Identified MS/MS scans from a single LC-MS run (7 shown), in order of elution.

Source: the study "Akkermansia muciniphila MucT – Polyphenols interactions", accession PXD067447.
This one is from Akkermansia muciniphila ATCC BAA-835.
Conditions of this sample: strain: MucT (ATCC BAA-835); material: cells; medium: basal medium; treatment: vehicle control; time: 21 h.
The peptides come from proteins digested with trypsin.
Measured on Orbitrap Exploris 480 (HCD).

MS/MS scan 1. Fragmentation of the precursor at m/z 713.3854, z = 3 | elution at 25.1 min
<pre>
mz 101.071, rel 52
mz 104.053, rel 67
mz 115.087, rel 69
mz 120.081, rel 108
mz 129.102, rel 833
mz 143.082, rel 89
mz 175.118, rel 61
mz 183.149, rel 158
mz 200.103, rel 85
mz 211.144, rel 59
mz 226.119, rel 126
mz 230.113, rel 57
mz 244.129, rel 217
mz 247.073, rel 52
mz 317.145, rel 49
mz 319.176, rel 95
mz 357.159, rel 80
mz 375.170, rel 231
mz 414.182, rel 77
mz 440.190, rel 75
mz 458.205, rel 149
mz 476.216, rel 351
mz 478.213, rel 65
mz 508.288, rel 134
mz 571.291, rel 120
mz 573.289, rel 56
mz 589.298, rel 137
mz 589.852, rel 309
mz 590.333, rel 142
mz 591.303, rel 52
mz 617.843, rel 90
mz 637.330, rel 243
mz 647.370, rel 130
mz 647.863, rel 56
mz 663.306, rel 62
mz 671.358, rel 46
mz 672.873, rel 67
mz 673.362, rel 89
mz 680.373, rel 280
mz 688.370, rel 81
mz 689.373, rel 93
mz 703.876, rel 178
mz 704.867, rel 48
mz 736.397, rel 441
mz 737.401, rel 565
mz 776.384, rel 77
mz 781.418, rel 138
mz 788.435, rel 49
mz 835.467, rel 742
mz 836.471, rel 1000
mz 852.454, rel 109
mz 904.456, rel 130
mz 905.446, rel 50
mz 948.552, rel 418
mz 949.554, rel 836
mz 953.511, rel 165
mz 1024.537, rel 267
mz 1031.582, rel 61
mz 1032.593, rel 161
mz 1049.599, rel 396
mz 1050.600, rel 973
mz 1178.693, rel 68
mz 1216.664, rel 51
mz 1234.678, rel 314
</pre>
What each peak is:
680.373: y6
781.418: y7
852.454: y8
953.511: y9
1024.537: y10
1234.678: y12
617.843: y12^2
143.082: b2
200.103: b3
663.306: b7
776.384: b8
904.456: b9
129.102: y1-H2O
1216.664: y12-H2O
672.873: y13-H2O^2
673.362: y13-NH3^2
115.087: a2
101.071: imm(Q)
120.081: imm(F)
Candidate: AAGFSTQIQPIATATPEHVAK
Probability correct: 90%
Other contenders: none found
Error: +8.2 ppm
Intensity explained: 24%
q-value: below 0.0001
Precursor neutral mass: 2137.134 Da
Likely interfering peptide: MDKTIVVEYVAR, 2+, precursor 712.39. Ions: y1 175.118, b2 247.073, b3 375.170, b4 476.216, y4 508.288, b5 589.298, y5 637.330, b6 688.370, y6 736.397, y7 835.467, y8 948.552, y9 1049.599

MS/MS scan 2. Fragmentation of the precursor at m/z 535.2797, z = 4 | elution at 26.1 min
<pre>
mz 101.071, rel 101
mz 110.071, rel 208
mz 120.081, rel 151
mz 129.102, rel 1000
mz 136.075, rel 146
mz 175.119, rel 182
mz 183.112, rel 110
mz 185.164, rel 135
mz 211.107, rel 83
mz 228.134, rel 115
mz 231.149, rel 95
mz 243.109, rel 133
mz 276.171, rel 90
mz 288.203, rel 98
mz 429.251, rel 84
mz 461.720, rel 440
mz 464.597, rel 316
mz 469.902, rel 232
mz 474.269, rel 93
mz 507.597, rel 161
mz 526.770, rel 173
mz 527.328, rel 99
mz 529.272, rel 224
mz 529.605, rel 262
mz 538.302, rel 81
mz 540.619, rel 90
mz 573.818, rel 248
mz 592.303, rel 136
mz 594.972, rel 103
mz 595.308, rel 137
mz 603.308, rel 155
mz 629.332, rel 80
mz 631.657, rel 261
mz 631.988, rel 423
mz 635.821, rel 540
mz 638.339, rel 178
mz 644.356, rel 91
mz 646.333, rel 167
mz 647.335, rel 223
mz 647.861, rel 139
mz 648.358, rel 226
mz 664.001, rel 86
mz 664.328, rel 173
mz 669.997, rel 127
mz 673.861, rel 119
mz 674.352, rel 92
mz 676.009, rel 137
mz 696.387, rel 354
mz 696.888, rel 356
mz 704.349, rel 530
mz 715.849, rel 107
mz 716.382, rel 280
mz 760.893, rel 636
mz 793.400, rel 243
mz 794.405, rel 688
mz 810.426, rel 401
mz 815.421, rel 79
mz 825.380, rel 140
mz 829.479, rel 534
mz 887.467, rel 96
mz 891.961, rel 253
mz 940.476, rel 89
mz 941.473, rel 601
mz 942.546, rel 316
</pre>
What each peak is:
175.119: y1
644.356: y6
592.303: y10^2
635.821: y11^2
704.349: y12^2
469.902: y12^3
760.893: y13^2
507.597: y13^3
810.426: y14^2
540.619: y14^3
891.961: y15^2
594.972: y15^3
228.134: b2
211.107: b2-NH3
101.071: imm(Q)
110.071: imm(H)
136.075: imm(Y)
595.308: y15^3 13C
Candidate: LNQYVLHSYGRYPMAAVR
Probability correct: 99%
Other contenders: none found
Error: +0.3 ppm
Intensity explained: 29%
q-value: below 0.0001
Precursor neutral mass: 2137.090 Da

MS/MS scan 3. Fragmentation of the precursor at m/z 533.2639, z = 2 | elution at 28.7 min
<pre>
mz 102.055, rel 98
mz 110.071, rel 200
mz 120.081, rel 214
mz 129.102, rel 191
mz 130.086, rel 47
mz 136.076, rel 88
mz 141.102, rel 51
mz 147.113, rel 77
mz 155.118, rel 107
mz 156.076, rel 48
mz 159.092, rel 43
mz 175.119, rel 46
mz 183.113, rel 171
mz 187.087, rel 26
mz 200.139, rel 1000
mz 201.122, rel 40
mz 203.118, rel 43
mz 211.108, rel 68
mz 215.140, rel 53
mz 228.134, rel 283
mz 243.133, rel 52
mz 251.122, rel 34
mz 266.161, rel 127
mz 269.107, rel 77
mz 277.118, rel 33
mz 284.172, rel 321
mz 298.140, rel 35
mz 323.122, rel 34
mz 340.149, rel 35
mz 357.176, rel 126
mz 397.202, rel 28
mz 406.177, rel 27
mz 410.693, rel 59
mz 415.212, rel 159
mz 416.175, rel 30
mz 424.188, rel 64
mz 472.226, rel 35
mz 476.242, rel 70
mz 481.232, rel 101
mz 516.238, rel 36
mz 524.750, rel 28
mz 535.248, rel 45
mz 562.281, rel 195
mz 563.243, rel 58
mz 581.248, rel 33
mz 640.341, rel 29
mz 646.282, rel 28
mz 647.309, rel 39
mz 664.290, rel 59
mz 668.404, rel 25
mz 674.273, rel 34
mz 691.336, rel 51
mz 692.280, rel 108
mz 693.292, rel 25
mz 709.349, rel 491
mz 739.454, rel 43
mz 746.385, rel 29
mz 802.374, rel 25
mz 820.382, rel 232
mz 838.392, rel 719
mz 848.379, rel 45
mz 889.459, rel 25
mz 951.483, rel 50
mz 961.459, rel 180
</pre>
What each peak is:
147.113: y1
284.172: y2
415.212: y3
562.281: y4
709.349: y5
838.392: y6
951.483: y7
476.242: y7^2
228.134: b2
357.176: b3
129.102: y1-H2O
130.086: y1-NH3
266.161: y2-H2O
397.202: y3-H2O
820.382: y6-H2O
410.693: y6-H2O^2
211.108: b2-NH3
340.149: b3-NH3
200.139: a2
524.750: p-NH3^2
215.140: int. LE-CO
243.133: int. LE
269.107: int. MH
277.118: int. EF
406.177: int. EFF-H2O
416.175: int. FMH
424.188: int. EFF
563.243: int. FFMH
102.055: imm(E)
110.071: imm(H)
120.081: imm(F)
Candidate: NLEFFMHK
Probability correct: 99%
Other contenders: none found
Error: +1.8 ppm
Intensity explained: 75%
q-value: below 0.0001
Precursor neutral mass: 1064.513 Da

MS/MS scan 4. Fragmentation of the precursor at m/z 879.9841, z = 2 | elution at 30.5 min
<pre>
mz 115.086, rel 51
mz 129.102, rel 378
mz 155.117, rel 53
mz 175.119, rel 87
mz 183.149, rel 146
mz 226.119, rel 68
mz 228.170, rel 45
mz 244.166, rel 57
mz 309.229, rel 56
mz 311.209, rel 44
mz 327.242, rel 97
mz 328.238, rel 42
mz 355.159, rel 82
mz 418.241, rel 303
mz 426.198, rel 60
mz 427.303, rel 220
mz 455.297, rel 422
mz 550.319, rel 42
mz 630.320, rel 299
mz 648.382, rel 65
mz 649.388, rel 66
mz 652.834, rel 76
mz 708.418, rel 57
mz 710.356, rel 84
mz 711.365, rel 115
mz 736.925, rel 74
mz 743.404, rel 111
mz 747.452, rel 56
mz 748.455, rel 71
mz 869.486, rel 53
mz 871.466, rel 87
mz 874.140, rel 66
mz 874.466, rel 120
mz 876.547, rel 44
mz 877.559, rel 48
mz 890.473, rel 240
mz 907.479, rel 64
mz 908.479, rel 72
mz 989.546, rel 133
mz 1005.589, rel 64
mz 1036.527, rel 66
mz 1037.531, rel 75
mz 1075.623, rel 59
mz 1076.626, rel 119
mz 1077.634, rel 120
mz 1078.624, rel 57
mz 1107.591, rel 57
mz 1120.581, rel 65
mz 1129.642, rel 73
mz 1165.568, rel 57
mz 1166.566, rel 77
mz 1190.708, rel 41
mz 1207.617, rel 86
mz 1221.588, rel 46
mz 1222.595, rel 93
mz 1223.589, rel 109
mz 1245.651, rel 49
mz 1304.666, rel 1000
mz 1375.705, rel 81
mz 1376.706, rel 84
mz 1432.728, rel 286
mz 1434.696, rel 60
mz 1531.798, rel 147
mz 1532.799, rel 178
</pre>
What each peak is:
175.119: y1
418.241: y4
630.320: y6
743.404: y7
890.473: y8
989.546: y9
1120.581: y10
1207.617: y11
1304.666: y12
652.834: y12^2
1375.705: y13
1432.728: y14
1531.798: y15
228.170: b2
327.242: b3
455.297: b5
869.486: b9
1129.642: b11
309.229: b3-H2O
427.303: a5
871.466: p-NH3^2
226.119: int. GAP
1376.706: y13 13C
1532.799: y15 13C
Candidate: KVVGAPSMVFLPDGSVR
Probability correct: 99%
Other contenders: none found
Error: +2.2 ppm
Intensity explained: 58%
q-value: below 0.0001
Precursor neutral mass: 1757.954 Da
Likely interfering peptide: RGPQAEAPVEEGPQLAEKVVFINR, 3+, precursor 878.80. Ions: y5 648.382, b7 710.356, y6 747.452, y9 1075.623, b12 1221.588

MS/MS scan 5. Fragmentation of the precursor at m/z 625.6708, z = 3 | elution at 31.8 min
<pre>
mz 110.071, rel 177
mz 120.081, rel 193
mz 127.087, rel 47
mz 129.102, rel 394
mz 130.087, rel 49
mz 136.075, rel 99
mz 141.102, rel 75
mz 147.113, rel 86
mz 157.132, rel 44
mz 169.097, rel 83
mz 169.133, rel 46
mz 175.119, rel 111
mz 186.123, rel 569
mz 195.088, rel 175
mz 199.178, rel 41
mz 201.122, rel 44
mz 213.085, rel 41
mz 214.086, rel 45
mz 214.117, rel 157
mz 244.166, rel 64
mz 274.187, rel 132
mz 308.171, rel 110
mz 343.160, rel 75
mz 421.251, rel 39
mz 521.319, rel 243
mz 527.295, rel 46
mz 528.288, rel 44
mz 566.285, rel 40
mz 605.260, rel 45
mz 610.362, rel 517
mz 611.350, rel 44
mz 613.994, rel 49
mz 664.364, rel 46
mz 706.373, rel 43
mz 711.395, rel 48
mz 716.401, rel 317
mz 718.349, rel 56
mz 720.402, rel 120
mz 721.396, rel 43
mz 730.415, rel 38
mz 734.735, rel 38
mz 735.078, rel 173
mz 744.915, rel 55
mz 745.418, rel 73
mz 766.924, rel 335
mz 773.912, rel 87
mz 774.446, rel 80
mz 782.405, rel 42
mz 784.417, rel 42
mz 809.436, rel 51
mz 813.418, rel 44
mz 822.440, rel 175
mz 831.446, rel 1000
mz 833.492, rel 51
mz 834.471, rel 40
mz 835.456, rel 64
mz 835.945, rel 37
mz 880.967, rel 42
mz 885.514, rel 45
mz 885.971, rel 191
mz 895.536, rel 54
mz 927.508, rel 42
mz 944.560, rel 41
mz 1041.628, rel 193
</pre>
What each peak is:
175.119: y1
274.187: y2
610.362: y10^2
716.401: y12^2
766.924: y13^2
831.446: y14^2
214.117: b2
343.160: b3
822.440: y14-H2O^2
186.123: a2
213.085: int. PD
136.075: imm(Y)
Candidate: NVETPDLRTALVYEVR
Probability correct: 99%
Other contenders: none found
Error: +0.4 ppm
Intensity explained: 46%
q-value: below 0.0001
Precursor neutral mass: 1873.991 Da

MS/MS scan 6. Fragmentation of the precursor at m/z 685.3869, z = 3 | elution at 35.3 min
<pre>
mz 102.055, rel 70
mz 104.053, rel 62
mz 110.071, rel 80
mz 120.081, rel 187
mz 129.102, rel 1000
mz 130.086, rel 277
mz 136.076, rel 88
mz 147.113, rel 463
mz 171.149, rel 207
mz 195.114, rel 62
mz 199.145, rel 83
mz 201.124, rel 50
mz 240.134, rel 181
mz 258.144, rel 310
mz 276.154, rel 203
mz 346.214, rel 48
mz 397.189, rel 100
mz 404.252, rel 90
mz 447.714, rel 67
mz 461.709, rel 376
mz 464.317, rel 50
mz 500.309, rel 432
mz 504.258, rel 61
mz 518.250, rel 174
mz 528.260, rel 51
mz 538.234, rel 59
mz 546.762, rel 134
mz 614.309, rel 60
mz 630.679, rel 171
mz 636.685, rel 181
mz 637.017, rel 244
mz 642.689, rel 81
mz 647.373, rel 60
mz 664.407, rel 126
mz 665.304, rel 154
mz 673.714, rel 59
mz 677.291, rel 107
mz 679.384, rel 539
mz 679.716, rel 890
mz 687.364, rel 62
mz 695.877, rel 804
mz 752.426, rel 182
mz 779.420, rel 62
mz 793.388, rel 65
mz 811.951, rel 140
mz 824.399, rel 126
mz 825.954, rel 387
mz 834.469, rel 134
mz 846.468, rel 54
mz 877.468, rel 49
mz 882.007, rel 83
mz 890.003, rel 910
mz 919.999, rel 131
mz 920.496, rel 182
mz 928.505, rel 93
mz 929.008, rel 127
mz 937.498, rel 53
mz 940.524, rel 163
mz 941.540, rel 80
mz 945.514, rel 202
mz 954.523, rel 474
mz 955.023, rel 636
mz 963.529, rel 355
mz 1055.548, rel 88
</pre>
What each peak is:
147.113: y1
276.154: y2
404.252: y3
664.407: y5
779.420: y6
1055.548: y8
928.505: y14^2
199.145: b2
346.214: b3
500.309: b8^2
695.877: b11^2
752.426: b12^2
825.954: b13^2
890.003: b14^2
954.523: b15^2
129.102: y1-H2O
130.086: y1-NH3
258.144: y2-H2O
647.373: y5-NH3
846.468: y13-NH3^2
919.999: y14-NH3^2
687.364: b11-NH3^2
945.514: b15-H2O^2
171.149: a2
679.384: p-H2O^3
679.716: p-NH3^3
102.055: imm(E)
120.081: imm(F)
920.496: y14-NH3^2 13C
929.008: y14^2 13C
955.023: b15^2 13C
Candidate: VVFIIRRDFEDIFKEK
Probability correct: 99%
Other contenders: none found
Error: +1.4 ppm
Intensity explained: 71%
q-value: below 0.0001
Precursor neutral mass: 2053.139 Da

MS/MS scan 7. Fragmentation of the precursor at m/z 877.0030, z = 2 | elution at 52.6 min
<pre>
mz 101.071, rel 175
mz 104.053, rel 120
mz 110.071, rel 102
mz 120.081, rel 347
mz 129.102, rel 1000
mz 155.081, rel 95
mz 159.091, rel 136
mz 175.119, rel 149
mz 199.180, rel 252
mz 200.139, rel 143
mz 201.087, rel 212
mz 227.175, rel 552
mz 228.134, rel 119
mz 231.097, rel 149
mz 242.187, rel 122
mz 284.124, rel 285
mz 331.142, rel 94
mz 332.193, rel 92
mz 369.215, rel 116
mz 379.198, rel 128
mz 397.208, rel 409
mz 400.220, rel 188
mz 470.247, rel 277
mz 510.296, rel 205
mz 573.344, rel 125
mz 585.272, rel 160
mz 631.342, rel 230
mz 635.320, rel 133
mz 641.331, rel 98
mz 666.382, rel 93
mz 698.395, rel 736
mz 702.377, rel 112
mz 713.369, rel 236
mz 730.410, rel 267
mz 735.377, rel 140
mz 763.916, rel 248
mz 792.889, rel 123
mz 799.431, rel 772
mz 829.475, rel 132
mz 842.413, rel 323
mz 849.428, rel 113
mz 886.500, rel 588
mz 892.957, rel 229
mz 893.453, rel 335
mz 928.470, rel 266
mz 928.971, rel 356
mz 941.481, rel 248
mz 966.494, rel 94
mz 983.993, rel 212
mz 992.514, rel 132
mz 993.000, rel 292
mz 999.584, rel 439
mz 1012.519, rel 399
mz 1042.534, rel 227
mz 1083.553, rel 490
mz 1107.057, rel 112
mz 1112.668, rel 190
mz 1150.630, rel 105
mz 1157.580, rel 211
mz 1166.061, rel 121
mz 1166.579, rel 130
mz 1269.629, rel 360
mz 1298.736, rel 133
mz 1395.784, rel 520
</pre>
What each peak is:
332.193: y4
631.342: y7
730.410: y8
829.475: y9
886.500: y10
999.584: y11
1112.668: y12
1298.736: y14
1395.784: y15
698.395: y15^2
763.916: y16^2
227.175: b2
641.331: b6
129.102: y1-H2O
199.180: a2
284.124: int. PGE
397.208: int. PGEI
510.296: int. PGEIL
104.053: imm(M)
Candidate: ILMPGEILGVVGELGAGK
Probability correct: 99%
Other contenders: none found
Error: +3.4 ppm
Intensity explained: 41%
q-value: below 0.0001
Precursor neutral mass: 1751.991 Da
Likely interfering peptide: EALTEVQASLDSLWAAVEKDAHSR, 3+, precursor 876.11. Ions: y1 175.119, b2 201.087, y4 470.247, y5 585.272, y6 713.369, y7 842.413, y8 941.481, y9 1012.519, y10 1083.553, y11 1269.629